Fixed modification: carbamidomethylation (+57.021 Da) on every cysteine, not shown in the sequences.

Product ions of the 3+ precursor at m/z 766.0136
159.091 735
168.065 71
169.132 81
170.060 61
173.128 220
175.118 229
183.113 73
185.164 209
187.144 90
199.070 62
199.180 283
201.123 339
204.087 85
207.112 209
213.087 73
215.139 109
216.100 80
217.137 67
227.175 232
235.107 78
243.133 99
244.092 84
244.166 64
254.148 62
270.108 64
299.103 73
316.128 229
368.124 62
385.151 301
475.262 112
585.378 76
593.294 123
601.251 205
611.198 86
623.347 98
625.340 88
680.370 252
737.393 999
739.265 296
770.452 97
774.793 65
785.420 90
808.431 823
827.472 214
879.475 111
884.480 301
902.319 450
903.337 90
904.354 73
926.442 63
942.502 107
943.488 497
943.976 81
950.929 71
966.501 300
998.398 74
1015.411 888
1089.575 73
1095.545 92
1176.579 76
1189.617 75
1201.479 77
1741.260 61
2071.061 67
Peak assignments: y1 (175.118) | y5 (623.347) | y6 (680.370) | y7 (737.393) | y8 (808.431) | y9 (879.475) | y10 (966.501) | y11 (1095.545) | b5 (611.198) | b6 (739.265) | b7 (902.319) | b8 (1015.411) | b9 (1201.479) | b9^2 (601.251) | b8-NH3 (998.398) | int(TI-CO) (187.144) | int(SF-CO) (207.112) | int(TI) (215.139) | int(SF) (235.107) | int(WE) (316.128) | imm(W) (159.091)
ID: HNDDEQYIWESAAGGSFTIR
How sure: confident, 99%
Other contenders: none in contention
Mods: none
Formula: C100H142N28O35
Calculated monoisotopic mass: 2295.0192 Da
Precursor error: -0.1 ppm
Bonds covered: 12 of 19
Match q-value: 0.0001
Protein: Hsp90 (TRIADDRAFT_57068, B3S0J1)
Neutral mass: 2295.019 Da
Residues the ladder does not order: H1-E5, S16-I19

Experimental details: Species of origin: Trichoplax sp. H2. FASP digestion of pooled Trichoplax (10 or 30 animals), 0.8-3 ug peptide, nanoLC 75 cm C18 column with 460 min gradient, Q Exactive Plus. Sample conditions: material: whole animals. The digest was prepared with trypsin. The fragmentation method was HCD.